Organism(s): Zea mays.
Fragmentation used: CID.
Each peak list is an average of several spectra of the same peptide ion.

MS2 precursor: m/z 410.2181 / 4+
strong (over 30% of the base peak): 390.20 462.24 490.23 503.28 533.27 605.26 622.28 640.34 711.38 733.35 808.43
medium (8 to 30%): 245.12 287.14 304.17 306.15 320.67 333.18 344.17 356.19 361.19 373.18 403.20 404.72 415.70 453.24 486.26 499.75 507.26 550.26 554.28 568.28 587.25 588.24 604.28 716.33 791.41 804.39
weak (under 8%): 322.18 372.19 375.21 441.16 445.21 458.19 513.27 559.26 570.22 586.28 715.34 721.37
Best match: FRGEDKPPAHLGASR
Probability: 99%
PTMs: none
Calculated monoisotopic mass: 1636.8434 Da
Share of listed intensity explained: 79%
Bonds covered: 11 of 14
Stretches of unproven order: F1-R2, A13-R15
Fragment ions: b6^3+ = 245.12; b2-NH3 = 287.14; b2 = 304.17; int(PAH) = 306.15; y6^2+ = 320.67; int(AHL) = 322.18; y3 = 333.18; b3-NH3 = 344.17; y7^2+ = 356.19; b3 = 361.19; y4-H2O = 372.19; y4-NH3 = 373.18; y4 = 390.20; int(PPAH) = 403.20; y8^2+ = 404.72; b7^2+ = 415.70; y9^2+ = 453.24; int(RGED) = 458.19; a4 = 462.24; y5-NH3 = 486.26; b4 = 490.23; b9^2+ = 499.75; y5 = 503.28; b10^2+ = 568.28; b5-H2O = 587.25; b5 = 605.26; y6 = 640.34; y7 = 711.38; b6-H2O = 715.34; b6 = 733.35; y8-NH3 = 791.41; y8 = 808.43